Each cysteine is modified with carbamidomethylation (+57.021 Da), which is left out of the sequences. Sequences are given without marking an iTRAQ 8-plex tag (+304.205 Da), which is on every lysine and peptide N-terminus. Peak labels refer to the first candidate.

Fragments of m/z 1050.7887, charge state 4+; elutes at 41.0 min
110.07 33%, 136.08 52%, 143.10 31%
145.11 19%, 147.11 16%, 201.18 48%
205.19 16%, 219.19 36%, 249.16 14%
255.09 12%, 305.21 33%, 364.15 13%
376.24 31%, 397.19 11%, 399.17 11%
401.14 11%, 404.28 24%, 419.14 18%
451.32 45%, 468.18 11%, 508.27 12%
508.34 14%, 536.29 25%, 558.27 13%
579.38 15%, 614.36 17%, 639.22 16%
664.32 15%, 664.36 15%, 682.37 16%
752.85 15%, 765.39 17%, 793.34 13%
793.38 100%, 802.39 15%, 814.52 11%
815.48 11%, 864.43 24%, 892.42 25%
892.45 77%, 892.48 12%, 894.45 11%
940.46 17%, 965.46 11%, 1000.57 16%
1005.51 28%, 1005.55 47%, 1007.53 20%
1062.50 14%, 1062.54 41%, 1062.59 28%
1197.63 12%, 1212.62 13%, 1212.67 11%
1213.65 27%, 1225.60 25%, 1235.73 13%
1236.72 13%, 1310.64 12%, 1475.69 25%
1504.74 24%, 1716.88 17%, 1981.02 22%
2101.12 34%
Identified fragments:
136.08: immonium Y
305.21: cleaved tag
364.15: internal AEY
376.24: b1
419.14: internal SDTD
451.32: y1
536.29: b2
765.39: a4
793.38: b4
892.45: b5
1000.57: y6
1005.55: b6
1062.54: b7
1197.63: a8
1212.62: y8
1225.60: b8
Candidate peptides: {"ACQEVIGYSDTDVAEYLYSSKPDADSLYK": 0.90}
Modified residues: only the fixed ones | Theoretical neutral mass: 4199.1025 Da | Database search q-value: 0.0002 | Precursor neutral mass: 4199.126 Da | Stretches of unproven order: Q3-E4, S9-K21, P22-D23, A24-Y28

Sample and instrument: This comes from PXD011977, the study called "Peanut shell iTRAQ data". Taxon: Arachis hypogaea. Recorded for this sample: run type: fraction series; material: shell; extract: high-pH reversed-phase peptide fraction; itraq channels: mixed treatment conditions. Digestion was done with trypsin. Mass spectrometer used: TripleTOF 5600.